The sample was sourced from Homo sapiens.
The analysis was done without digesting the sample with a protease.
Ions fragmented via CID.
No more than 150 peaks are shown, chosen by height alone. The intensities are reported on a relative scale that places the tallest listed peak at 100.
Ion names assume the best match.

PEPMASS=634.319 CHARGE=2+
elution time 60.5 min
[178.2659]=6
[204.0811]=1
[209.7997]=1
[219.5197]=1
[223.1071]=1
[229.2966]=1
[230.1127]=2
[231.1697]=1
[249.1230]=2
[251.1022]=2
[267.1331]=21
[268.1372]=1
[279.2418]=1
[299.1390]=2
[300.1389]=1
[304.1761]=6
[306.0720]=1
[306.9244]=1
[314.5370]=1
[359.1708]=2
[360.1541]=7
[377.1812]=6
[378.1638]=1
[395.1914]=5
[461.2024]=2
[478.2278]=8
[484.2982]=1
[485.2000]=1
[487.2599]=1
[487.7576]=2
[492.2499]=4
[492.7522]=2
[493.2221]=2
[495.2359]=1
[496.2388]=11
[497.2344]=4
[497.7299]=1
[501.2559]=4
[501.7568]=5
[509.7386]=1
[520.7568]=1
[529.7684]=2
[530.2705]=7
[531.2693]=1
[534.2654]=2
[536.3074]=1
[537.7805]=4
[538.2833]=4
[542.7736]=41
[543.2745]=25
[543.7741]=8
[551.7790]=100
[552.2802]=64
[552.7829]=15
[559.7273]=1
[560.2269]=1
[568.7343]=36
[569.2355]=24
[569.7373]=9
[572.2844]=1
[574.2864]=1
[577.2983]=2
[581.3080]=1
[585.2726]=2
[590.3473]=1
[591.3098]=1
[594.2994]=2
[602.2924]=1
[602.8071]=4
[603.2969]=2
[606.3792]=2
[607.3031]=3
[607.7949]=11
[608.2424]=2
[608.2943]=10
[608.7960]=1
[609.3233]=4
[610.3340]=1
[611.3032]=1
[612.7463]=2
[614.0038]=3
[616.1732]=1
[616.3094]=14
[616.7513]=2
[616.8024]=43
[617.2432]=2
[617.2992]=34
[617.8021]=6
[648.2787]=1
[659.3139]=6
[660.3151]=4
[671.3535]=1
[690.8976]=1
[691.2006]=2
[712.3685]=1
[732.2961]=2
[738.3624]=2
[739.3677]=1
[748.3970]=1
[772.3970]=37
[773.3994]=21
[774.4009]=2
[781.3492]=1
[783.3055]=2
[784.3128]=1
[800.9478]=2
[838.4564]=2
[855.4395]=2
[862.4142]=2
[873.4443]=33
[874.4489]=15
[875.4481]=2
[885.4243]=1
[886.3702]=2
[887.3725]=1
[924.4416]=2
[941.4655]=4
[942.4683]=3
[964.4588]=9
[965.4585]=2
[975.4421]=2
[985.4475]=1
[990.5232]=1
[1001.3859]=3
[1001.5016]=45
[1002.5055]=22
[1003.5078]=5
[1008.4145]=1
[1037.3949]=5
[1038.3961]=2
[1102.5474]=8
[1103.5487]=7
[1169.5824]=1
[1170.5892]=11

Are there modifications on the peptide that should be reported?
Modifications to report: none.

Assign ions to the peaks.
- TQ internal, 230.1127
- y2-H2O, 249.1230
- y2, 267.1331
- y2 iso1, 268.1372
- b2, 304.1761
- y3-H2O, 377.1812
- y3-NH3, 378.1638
- y3, 395.1914
- y4-H2O, 478.2278
- b8-H2O++, 492.2499
- b8-H2O++ iso1, 492.7522
- y4, 496.2388
- b8++, 501.2559
- b8++ iso1, 501.7568
- b4, 530.2705
- b4 iso1, 531.2693
- b9-H2O++, 542.7736
- b9-H2O++ iso1, 543.2745
- b9-H2O++ iso2, 543.7741
- b9++, 551.7790
- b9++ iso1, 552.2802
- b9++ iso2, 552.7829
- y5-H2O, 591.3098
- y5, 609.3233
- b5, 659.3139
- b5 iso1, 660.3151
- y6, 738.3624
- y6 iso1, 739.3677
- b6, 772.3970
- b6 iso1, 773.3994
- b6 iso2, 774.4009
- b7-H2O, 855.4395
- b7, 873.4443
- b7 iso1, 874.4489
- b7 iso2, 875.4481
- y8, 964.4588
- y8 iso1, 965.4585
- b8, 1001.5016
- b8 iso1, 1002.5055
- b8 iso2, 1003.5078
- b9, 1102.5474
- b9 iso1, 1103.5487

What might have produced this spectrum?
{"RFPEELTQTF": "99%"}

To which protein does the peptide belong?
Elongation factor 1-gamma (EEF1G, P26641), residues 327 to 336.

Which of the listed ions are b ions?
b2, b4, b5, b6, b7, b8 and b9.

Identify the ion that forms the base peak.
m/z 551.7790 is due to b9++, that is, the first 9 residues (RFPEELTQT), charge 2+.

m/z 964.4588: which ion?
That's y8 at m/z 964.4588, in other words the last 8 residues (PEELTQTF), charge 1+.